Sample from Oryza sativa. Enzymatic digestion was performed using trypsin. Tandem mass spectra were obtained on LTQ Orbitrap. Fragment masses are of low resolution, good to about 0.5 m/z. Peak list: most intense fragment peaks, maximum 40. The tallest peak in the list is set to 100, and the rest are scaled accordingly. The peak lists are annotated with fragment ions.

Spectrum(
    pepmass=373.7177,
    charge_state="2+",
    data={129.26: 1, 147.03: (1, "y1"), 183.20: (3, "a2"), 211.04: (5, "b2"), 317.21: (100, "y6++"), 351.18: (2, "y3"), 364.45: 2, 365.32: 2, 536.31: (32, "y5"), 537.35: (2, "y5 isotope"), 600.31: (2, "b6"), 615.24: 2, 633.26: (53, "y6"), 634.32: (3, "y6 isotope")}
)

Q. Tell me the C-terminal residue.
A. K (lysine).

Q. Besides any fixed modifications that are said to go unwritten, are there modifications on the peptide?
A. No.

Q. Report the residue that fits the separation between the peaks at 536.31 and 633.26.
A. The spacing comes out at 96.95. That corresponds to proline (P), residue mass 97.05.

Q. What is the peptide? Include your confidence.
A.
- LPGQGFK (98%)

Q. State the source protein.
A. Leucine aminopeptidase 2, chloroplastic (Os02g0794700, Q6K669), residues 165 to 171.